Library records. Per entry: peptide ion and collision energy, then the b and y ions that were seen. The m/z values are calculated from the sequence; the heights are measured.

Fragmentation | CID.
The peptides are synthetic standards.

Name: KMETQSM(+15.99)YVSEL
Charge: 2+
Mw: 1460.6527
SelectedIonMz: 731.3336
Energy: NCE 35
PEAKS
1114.491: 999 <b9>
665.786: 905 <b11^2>
1201.523: 331 <b10>
348.177: 248 <y3>
618.292: 229 <b5>
1015.422: 208 <b8>
557.749: 203 <b9^2>
601.265: 189 <b10^2>
1202.525: 175 <y10>
610.308: 157 <y5>
852.359: 127 <b7>
1073.482: 103 <y9>
844.376: 102 <y7>
389.185: 79 <b3>
705.324: 71 <b6>
490.233: 56 <b4>
447.245: 48 <y4>
508.215: 47 <b8^2>
757.344: 44 <y6>
261.145: 36 <y2>
972.434: 33 <y8>
260.143: 29 <b2>
1333.565: 25 <y11>
1330.565: 24 <b11>
353.165: 2 <b6^2>
//

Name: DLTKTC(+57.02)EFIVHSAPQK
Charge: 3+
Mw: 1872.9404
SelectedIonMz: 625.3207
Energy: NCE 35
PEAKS
708.851: 999 <y12^2>
604.305: 983 <b10^2>
823.422: 717 <y14^2>
667.352: 619 <y6>
530.293: 574 <y5>
864.425: 431 <b15^2>
751.869: 406 <b13^2>
766.421: 398 <y7>
578.311: 328 <y10^2>
848.382: 319 <b7>
513.790: 315 <y9^2>
716.350: 278 <b12^2>
672.834: 256 <b11^2>
334.180: 228 <y6^2>
372.224: 222 <y3>
559.309: 218 <b5>
800.395: 209 <b14^2>
498.229: 209 <b8^2>
1108.534: 200 <b9>
995.450: 182 <b8>
229.118: 152 <b2>
229.634: 152 <b4^2>
719.339: 152 <b6>
440.256: 143 <y8^2>
879.505: 140 <y8>
443.261: 130 <y4>
383.714: 118 <y7^2>
330.166: 114 <b3>
458.261: 93 <b4>
1207.603: 87 <b10>
1155.616: 47 <y10>
360.173: 43 <b6^2>
275.171: 31 <y2>
1502.731: 28 <b13>
280.158: 24 <b5^2>
1026.573: 15 <y9>
1315.646: 4 <y11>
//

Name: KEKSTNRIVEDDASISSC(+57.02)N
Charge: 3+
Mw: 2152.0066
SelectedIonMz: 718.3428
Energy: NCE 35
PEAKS
843.936: 999 <b15^2>
844.464: 999 <b7>
1010.984: 546 <b18^2>
887.453: 496 <b16^2>
930.969: 398 <b17^2>
787.394: 220 <b14^2>
743.878: 132 <b13^2>
467.155: 101 <y4>
708.360: 97 <b12^2>
1012.963: 96 <y18^2>
650.846: 92 <b11^2>
293.091: 86 <y2>
688.362: 73 <b6>
593.333: 63 <b10^2>
580.240: 60 <y5>
667.272: 57 <y6>
380.123: 53 <y3>
957.548: 45 <b8>
968.363: 36 <y9>
528.812: 36 <b9^2>
948.442: 36 <y17^2>
738.309: 31 <y7>
853.336: 29 <y8>
884.394: 27 <y16^2>
479.277: 21 <b8^2>
790.354: 20 <y14^2>
574.320: 15 <b5>
258.145: 12 <b2>
733.333: 12 <y13^2>
1097.405: 12 <y10>
386.240: 11 <b3>
473.272: 8 <b4>
1056.616: 7 <b9>
1300.686: 5 <b11>
1196.474: 3 <y11>
1486.750: 3 <b13>
237.140: 3 <b4^2>
1309.558: 3 <y12>
1185.659: 1 <b10>
1415.713: 1 <b12>
1680.749: 1 <y15>
//

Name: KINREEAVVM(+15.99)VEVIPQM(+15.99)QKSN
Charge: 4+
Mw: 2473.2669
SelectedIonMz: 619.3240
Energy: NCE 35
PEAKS
813.948: 999 <b14^2>
424.700: 854 <y7^2>
757.406: 846 <b13^2>
848.393: 467 <y7>
505.273: 350 <b13^3>
707.872: 227 <b12^2>
542.968: 222 <b14^3>
472.250: 147 <b12^3>
481.242: 86 <y8^2>
643.350: 47 <b11^2>
593.816: 45 <b10^2>
667.017: 41 <b17^3>
862.474: 27 <b15^2>
595.298: 24 <y10^2>
961.477: 20 <y8>
926.503: 19 <b16^2>
476.246: 17 <y4>
575.319: 16 <b15^3>
770.416: 16 <b6>
520.298: 15 <b9^2>
751.340: 15 <y6>
745.037: 15 <y19^3>
1064.050: 15 <b18^2>
429.236: 15 <b11^3>
396.213: 13 <b10^3>
530.776: 11 <y9^2>
348.188: 10 <y3>
220.093: 9 <y2>
718.350: 8 <y12^2>
623.282: 8 <y5>
1060.546: 8 <y9>
641.373: 7 <b5>
1000.021: 5 <b17^2>
376.174: 5 <y6^2>
421.230: 5 <b7^2>
312.145: 4 <y5^2>
817.418: 4 <y14^2>
940.521: 4 <b8>
841.453: 4 <b7>
1039.589: 3 <b9>
852.937: 3 <y15^2>
356.229: 2 <b3>
281.156: 2 <b7^3>
385.711: 2 <b6^2>
242.186: 1 <b2>
257.477: 1 <b6^3>
314.179: 1 <b8^3>
917.458: 1 <y16^2>
347.201: 1 <b9^3>
238.627: 1 <y4^2>
321.190: 1 <b5^2>
1186.625: 1 <b10>
1128.098: 1 <b19^2>
1288.657: 1 <y11>
1414.736: 1 <b12>
1189.588: 1 <y10>
1173.593: 1 <y20^2>
//

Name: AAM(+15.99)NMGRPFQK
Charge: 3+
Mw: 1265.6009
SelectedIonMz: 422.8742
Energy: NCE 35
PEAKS
562.771: 999 <y9^2>
489.253: 345 <y8^2>
404.160: 233 <b4>
598.289: 156 <y10^2>
366.711: 126 <y6^2>
560.755: 80 <b10^2>
143.081: 64 <b2>
519.293: 63 <y4>
432.231: 40 <y7^2>
374.665: 36 <b7^2>
496.726: 26 <b9^2>
147.113: 21 <y1>
290.117: 19 <b3>
535.200: 16 <b5>
338.200: 12 <y5^2>
275.171: 10 <y2>
732.415: 6 <y6>
260.150: 6 <y4^2>
592.222: 6 <b6>
748.323: 5 <b7>
423.191: 3 <b8^2>
675.394: 3 <y5>
138.089: 3 <y2^2>
863.456: 1 <y7>
992.444: 1 <b9>
977.499: 1 <y8>
//

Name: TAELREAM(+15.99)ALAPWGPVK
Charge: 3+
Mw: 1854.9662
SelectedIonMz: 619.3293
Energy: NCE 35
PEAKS
587.300: 999 <b11^2>
683.388: 911 <y6>
754.425: 440 <y7>
495.240: 366 <b9^2>
842.448: 320 <y15^2>
551.782: 278 <b10^2>
578.813: 213 <y11^2>
342.197: 156 <y6^2>
989.472: 85 <b9>
777.927: 78 <y14^2>
377.716: 74 <y7^2>
867.509: 68 <y8>
543.294: 63 <y10^2>
1173.593: 50 <b11>
855.438: 49 <b16^2>
415.219: 43 <b4>
459.721: 43 <b8^2>
938.546: 38 <y9>
400.255: 37 <y4>
721.385: 37 <y13^2>
771.400: 35 <b7>
757.377: 32 <b14^2>
586.335: 30 <y5>
1102.556: 26 <b10>
343.234: 22 <y3>
571.320: 20 <b5>
877.967: 17 <y16^2>
302.135: 16 <b3>
635.827: 12 <b12^2>
434.258: 9 <y8^2>
918.435: 9 <b8>
643.334: 9 <y12^2>
728.866: 8 <b13^2>
386.203: 7 <b7^2>
700.362: 7 <b6>
1085.581: 6 <y10>
805.903: 6 <b15^2>
286.164: 4 <b5^2>
246.181: 2 <y2>
1156.618: 1 <y11>
173.092: 1 <b2>
//

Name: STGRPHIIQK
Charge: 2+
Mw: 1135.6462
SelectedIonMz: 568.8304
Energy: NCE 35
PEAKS
862.489: 999 <b8>
495.778: 835 <b9^2>
749.405: 603 <b7>
990.548: 362 <b9>
388.255: 275 <y3>
431.748: 247 <b8^2>
402.210: 229 <b4>
735.451: 196 <y6>
375.206: 182 <b7^2>
636.321: 173 <b6>
275.171: 121 <y2>
501.340: 112 <y4>
525.314: 33 <y9^2>
948.574: 24 <y8>
638.398: 16 <y5>
318.664: 15 <b6^2>
189.087: 12 <b2>
891.552: 6 <y7>
446.280: 3 <y7^2>
246.108: 2 <b3>
//

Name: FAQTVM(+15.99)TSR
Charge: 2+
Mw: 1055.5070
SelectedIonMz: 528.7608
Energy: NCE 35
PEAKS
419.708: 999 <y7^2>
710.350: 970 <y6>
510.234: 877 <y4>
175.119: 520 <y1>
609.302: 461 <y5>
838.409: 343 <y7>
347.171: 303 <b3>
219.113: 219 <b2>
363.199: 215 <y3>
448.219: 201 <b4>
547.287: 161 <b5>
455.227: 94 <y8^2>
262.151: 93 <y2>
694.323: 77 <b6>
882.403: 53 <b8>
909.446: 50 <y8>
305.155: 43 <y5^2>
795.371: 42 <b7>
//

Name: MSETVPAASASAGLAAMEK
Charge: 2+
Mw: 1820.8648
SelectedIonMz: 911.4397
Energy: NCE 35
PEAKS
1274.641: 999 <y14>
548.238: 95 <b5>
1035.514: 75 <y11>
549.270: 40 <y5>
719.376: 37 <y7>
877.445: 36 <y9>
637.824: 34 <y14^2>
948.482: 32 <y10>
1106.551: 30 <y12>
790.413: 19 <y8>
1373.709: 17 <y15>
478.233: 16 <y4>
787.365: 14 <b8>
1177.588: 12 <y13>
449.170: 11 <b4>
687.358: 11 <y15^2>
874.398: 9 <b9>
1344.646: 9 <b15>
407.196: 8 <y3>
1103.504: 7 <b12>
802.403: 7 <y17^2>
662.354: 6 <y6>
1474.757: 6 <y16>
348.122: 6 <b3>
1032.467: 6 <b11>
945.435: 5 <b10>
1415.683: 5 <b16>
716.328: 3 <b7>
1675.767: 3 <b18>
1160.525: 3 <b13>
1546.724: 2 <b17>
645.291: 2 <b6>
276.155: 2 <y2>
845.919: 1 <y18^2>
1603.800: 1 <y17>
737.882: 1 <y16^2>
518.261: 1 <y11^2>
589.298: 1 <y13^2>
439.226: 1 <y9^2>
1690.832: 1 <y18>
//

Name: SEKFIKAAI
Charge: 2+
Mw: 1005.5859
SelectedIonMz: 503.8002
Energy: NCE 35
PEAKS
395.763: 999 <y7^2>
662.424: 744 <y6>
438.253: 487 <b8^2>
605.329: 405 <b5>
402.271: 395 <y4>
402.734: 395 <b7^2>
515.355: 296 <y5>
492.245: 278 <b4>
790.519: 268 <y7>
804.461: 157 <b7>
733.424: 144 <b6>
217.082: 128 <b2>
875.499: 116 <b8>
460.284: 115 <y8^2>
203.139: 89 <y2>
345.177: 89 <b3>
367.216: 47 <b6^2>
274.176: 28 <y3>
258.181: 10 <y5^2>
331.715: 3 <y6^2>
303.168: 2 <b5^2>
919.561: 1 <y8>
//

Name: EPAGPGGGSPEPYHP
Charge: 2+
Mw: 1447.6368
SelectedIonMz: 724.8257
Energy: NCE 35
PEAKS
739.341: 999 <y6>
547.749: 548 <y11^2>
667.294: 484 <b14^2>
416.193: 320 <y3>
513.246: 272 <y4>
576.259: 213 <y12^2>
660.304: 208 <y14^2>
883.394: 178 <y8>
826.373: 154 <y7>
940.416: 143 <y9>
997.437: 136 <y10>
642.288: 127 <y5>
611.778: 126 <y13^2>
710.310: 113 <b9>
499.222: 113 <y10^2>
936.406: 76 <b11>
1033.458: 74 <b12>
1094.490: 61 <y11>
1151.512: 53 <y12>
509.235: 51 <b6>
623.278: 48 <b8>
227.103: 38 <b2>
566.257: 21 <b7>
452.214: 20 <b5>
442.201: 11 <y8^2>
807.363: 11 <b10>
253.130: 11 <y2>
1222.549: 10 <y13>
355.161: 9 <b4>
298.140: 5 <b3>
1196.522: 3 <b13>
1333.581: 3 <b14>
//

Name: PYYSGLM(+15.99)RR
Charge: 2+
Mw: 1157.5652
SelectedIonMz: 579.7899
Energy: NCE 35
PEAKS
984.461: 999 <b8>
261.123: 997 <b2>
424.187: 598 <b3>
478.255: 594 <y3>
531.263: 555 <y8^2>
449.732: 551 <y7^2>
175.119: 382 <y1>
511.219: 305 <b4>
898.456: 263 <y7>
568.240: 256 <b5>
331.220: 237 <y2>
648.361: 216 <y5>
681.324: 211 <b6>
735.393: 194 <y6>
368.200: 165 <y6^2>
591.340: 110 <y4>
828.360: 44 <b7>
324.684: 26 <y5^2>
296.173: 16 <y4^2>
1061.520: 16 <y8>
//

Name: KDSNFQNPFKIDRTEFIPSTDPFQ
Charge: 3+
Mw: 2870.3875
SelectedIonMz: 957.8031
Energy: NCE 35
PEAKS
1041.026: 999 <b17^2>
1241.106: 808 <b21^2>
791.357: 371 <y7>
1363.167: 249 <b23^2>
391.198: 99 <y3>
1183.592: 79 <b20^2>
984.484: 71 <b16^2>
910.950: 40 <b15^2>
1133.069: 34 <b19^2>
717.854: 33 <b12^2>
904.441: 31 <y8>
1289.632: 31 <b22^2>
1089.553: 31 <b18^2>
1314.640: 27 <y22^2>
1372.154: 21 <y23^2>
506.225: 18 <y4>
1051.510: 13 <y9>
834.374: 11 <b7>
1019.518: 11 <y17^2>
795.905: 10 <b13^2>
1437.701: 10 <y12>
897.457: 9 <y15^2>
607.272: 7 <y5>
294.145: 7 <y2>
694.304: 6 <y6>
720.331: 5 <b6>
1078.495: 5 <b9>
1076.539: 5 <y18^2>
846.429: 5 <b14^2>
1434.701: 5 <b12>
970.991: 5 <y16^2>
1281.600: 4 <y11>
931.427: 4 <b8>
660.341: 4 <b11^2>
1552.728: 3 <y13>
1206.590: 3 <b10>
1214.103: 3 <y20^2>
833.410: 3 <y14^2>
1271.124: 2 <y21^2>
1140.568: 2 <y19^2>
1319.674: 1 <b11>
1180.552: 1 <y10>
1665.812: 1 <y14>
592.273: 1 <b5>
466.217: 1 <b8^2>
445.204: 1 <b4>
539.751: 1 <b9^2>
776.868: 1 <y13^2>
1820.893: 1 <b15>
417.691: 1 <b7^2>
1793.907: 1 <y15>
331.161: 1 <b3>
//

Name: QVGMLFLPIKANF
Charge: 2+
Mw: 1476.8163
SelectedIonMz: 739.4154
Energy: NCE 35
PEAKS
689.398: 999 <y6>
949.551: 380 <y8>
789.433: 380 <b7>
656.876: 330 <b12^2>
802.482: 312 <y7>
676.349: 146 <b6>
1062.635: 133 <y9>
1250.697: 133 <y11>
479.261: 121 <y4>
1198.702: 98 <b11>
999.570: 96 <b9>
529.280: 88 <b5>
416.196: 41 <b4>
1127.665: 38 <b10>
280.129: 38 <y2>
599.854: 37 <b11^2>
592.345: 21 <y5>
675.386: 20 <y12^2>
228.134: 19 <b2>
351.166: 18 <y3>
1193.675: 17 <y10>
285.156: 17 <b3>
886.486: 15 <b8>
625.852: 8 <y11^2>
597.341: 7 <y10^2>
1312.745: 4 <b12>
1349.765: 3 <y12>
564.336: 3 <b10^2>
475.279: 2 <y8^2>
345.203: 2 <y6^2>
//